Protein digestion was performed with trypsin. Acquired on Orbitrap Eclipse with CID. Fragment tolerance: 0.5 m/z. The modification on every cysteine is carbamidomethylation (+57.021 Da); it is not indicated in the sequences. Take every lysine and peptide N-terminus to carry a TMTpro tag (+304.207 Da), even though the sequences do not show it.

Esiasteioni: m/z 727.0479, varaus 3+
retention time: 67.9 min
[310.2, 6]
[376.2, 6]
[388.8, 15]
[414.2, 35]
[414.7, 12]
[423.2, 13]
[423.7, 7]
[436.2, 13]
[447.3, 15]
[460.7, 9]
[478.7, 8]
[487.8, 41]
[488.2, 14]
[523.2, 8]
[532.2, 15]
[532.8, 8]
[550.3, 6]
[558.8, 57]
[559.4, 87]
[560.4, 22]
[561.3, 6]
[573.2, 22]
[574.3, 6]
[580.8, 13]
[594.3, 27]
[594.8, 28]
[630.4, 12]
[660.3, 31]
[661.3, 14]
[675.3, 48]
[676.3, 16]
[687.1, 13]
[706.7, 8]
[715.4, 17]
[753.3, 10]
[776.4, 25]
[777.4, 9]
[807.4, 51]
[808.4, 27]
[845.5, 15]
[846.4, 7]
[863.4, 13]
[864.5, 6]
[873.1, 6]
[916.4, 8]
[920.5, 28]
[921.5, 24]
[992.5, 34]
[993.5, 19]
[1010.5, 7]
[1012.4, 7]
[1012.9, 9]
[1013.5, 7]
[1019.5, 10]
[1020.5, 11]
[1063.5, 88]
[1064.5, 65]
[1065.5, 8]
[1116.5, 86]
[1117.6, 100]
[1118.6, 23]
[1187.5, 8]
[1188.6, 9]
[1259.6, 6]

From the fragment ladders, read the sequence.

The precursor appears at m/z 727.0479 with charge 3+; its neutral mass is 2178.122 Da.

Here is the y series, read from the C-terminus and starting from water plus a proton (19.018):
y ion 436.2: +417.2 = an unresolved gap
y ion 573.2: +137.0 = H
y ion 660.3: +87.1 = S
y ion 807.4: +147.1 = F
y ion 920.5: +113.1 = L/I
y ion 1019.5: +99.0 = V
y ion 1116.5: +97.0 = P
y ion 1187.5: +71.0 = A
End of the y ladder to MH+: 991.6 = an unresolved gap

b ions read from the N-terminal end; the starting point is a proton (1.007):
b1 376.2: +375.2 = A with the terminal +304.21
b2 447.3: +71.1 = A
b4 675.3: +228.0 = tentatively D + L/I, or E + V, or M + P, or N + N, order unknown
b5 776.4: +101.1 = T
b6 863.4: +87.0 = S
b7 992.5: +129.1 = E
b8 1063.5: +71.0 = A
b10 1259.6: +196.1 = tentatively P + V, order unknown

Putting the steps together: AA{228.0}TSEAPVLFSH{417.2}. This is not a full sequence. L is written for L/I.

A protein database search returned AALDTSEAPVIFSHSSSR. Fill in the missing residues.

LD accounts for the 228.0 gap (calc. 228.111).
SSSR accounts for the 417.2 gap (calc. 417.197).
Calculated mass 2178.124 Da; observed 2178.122 Da.

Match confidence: 0.99
Identified fragments:
1063.5  b8
1116.5  y10
1064.5  b8 isotope
558.8  y10++
807.4  y7
675.3  b4
992.5  b7
660.3  y6
594.8  y11++
920.5  y8
808.4  y7 isotope
776.4  b5
573.2  y5
993.5  b7 isotope
676.3  b4 isotope
845.5  b6-H2O
447.3  b2
661.3  y6 isotope
580.8  b9++
863.4  b6
436.2  y4
687.1  b11++
630.4  b10++
1019.5  y9
753.3  y14++
460.7  y8++
777.4  b5 isotope
1187.5  y11
846.4  b6-H2O isotope
1259.6  b10
376.2  b1
574.3  y5 isotope
864.5  b6 isotope